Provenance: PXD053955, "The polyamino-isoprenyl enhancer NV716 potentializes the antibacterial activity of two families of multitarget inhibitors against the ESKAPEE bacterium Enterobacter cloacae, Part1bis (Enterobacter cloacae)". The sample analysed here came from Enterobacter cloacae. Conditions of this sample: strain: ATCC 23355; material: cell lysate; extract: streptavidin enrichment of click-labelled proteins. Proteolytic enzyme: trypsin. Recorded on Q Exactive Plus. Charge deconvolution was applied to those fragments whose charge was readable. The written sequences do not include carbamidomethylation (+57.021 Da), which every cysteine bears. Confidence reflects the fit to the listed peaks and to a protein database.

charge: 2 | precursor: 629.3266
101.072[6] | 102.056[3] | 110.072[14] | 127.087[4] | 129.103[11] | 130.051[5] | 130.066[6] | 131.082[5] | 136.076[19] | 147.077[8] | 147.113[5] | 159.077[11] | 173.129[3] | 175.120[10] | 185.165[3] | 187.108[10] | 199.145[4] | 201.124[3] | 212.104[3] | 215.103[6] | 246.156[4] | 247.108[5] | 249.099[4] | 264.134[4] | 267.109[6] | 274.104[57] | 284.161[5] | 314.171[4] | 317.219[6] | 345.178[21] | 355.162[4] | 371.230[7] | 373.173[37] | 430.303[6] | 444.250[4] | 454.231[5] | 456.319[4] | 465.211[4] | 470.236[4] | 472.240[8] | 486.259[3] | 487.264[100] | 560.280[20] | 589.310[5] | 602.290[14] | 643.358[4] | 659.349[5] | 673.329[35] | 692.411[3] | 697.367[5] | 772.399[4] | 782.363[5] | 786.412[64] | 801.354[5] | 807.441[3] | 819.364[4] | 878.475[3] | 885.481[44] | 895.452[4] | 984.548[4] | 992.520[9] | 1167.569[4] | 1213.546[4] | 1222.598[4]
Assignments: 487.264 (y4) | 786.412 (y7) | 274.104 (b3) | 885.481 (y8) | 373.173 (b4) | 673.329 (y6) | 345.178 (a4) | 602.290 (y5) | 159.077 (b2) | 175.120 (y1) | 187.108 (internal DV-CO) | 472.240 (b5) | 215.103 (internal DV) | 454.231 (b5-H2O) | 131.082 (a2) | 470.236 (y4-NH3) | 984.548 (y9) | 314.171 (internal DVV) | 199.145 (internal VV) | 355.162 (b4-H2O) | 212.104 (internal PN)
Sequence: SADVVLADPNTR
Estimated probability: 0.99
Calculated monoisotopic mass: 1256.6361 Da | Precursor error: +2.0 ppm | Matched intensity: 65% | Cleavages seen: 8 of 11 | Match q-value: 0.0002 | Measured neutral mass: 1256.639 Da | Order not shown by the fragments: S1-A2, P9-T11